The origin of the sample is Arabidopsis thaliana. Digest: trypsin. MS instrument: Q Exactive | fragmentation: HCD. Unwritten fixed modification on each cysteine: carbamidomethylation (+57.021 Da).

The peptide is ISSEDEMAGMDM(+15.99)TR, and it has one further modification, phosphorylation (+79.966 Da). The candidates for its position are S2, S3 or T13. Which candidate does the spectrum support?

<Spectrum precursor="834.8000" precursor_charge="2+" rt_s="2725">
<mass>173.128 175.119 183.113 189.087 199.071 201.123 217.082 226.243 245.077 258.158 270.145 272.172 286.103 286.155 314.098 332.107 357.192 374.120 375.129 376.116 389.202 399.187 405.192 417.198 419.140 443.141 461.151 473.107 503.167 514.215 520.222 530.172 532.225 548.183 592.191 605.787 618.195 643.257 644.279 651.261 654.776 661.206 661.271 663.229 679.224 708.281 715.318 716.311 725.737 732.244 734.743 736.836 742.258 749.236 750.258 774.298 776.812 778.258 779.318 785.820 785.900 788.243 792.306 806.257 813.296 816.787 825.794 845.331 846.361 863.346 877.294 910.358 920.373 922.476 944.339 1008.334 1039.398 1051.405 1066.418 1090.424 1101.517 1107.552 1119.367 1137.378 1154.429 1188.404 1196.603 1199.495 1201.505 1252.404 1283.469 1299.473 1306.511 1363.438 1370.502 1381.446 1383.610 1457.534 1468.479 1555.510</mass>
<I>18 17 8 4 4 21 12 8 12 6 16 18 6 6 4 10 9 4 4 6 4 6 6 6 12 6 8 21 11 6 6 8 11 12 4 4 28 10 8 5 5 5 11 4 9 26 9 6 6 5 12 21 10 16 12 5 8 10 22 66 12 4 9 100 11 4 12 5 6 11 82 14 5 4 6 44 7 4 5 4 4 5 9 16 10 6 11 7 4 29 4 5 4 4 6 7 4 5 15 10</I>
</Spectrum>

Putting the modification on T13 matches y_6 at 806.257, y_7 at 877.294 and y_8 at 1008.334; putting it on S3 does not. With the modification on T13 there is a fit to y_6 at 806.257, y_7 at 877.294 and y_8 at 1008.334; with it on S2 there is not. Assigned site T13: ISSEDEMAGMDM(+15.99)T(+79.97)R.

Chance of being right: 0.99
Matched peaks: {"806.257": "y_6", "877.294": "y_7", "785.820": "precursor-98^2", "1008.334": "y_8", "1252.404": "y_10", "618.195": "y_4", "708.281": "y_6-98", "779.318": "y_7-98", "201.123": "b_2", "173.128": "a_2", "175.119": "y_1", "1137.378": "y_9", "270.145": "b_3-18", "749.236": "y_5", "1468.479": "y_12", "910.358": "y_8-98", "734.743": "y_12^2", "217.082": "SE internal", "825.794": "precursor-18^2", "245.077": "ED internal", "419.140": "SSED internal", "863.346": "b_8", "503.167": "y_3", "532.225": "b_5", "813.296": "y_7-64", "661.271": "b_6", "332.107": "SED internal", "778.258": "y_13^2", "1555.510": "y_13", "1154.429": "y_10-98", "643.257": "b_6-18", "742.258": "y_6-64", "792.306": "b_7", "1119.367": "y_9-18", "183.113": "b_2-18", "461.151": "SEDE internal", "1381.446": "y_11", "1039.398": "y_9-98", "399.187": "b_4-18", "944.339": "y_8-64", "258.158": "y_2-98", "725.737": "y_12-18^2", "520.222": "y_4-98", "405.192": "y_3-98", "1370.502": "y_12-98", "376.116": "DEM internal", "514.215": "b_5-18", "417.198": "b_4", "1188.404": "y_10-64", "1457.534": "y_13-98", "774.298": "b_7-18", "920.373": "b_9", "651.261": "y_5-98", "845.331": "b_8-18", "189.087": "SE-28 internal", "1363.438": "y_11-18", "314.098": "SED-18 internal", "1051.405": "b_10", "389.202": "a_4", "1283.469": "y_11-98", "374.120": "EDE internal", "788.243": "y_6-18", "199.071": "SE-18 internal"}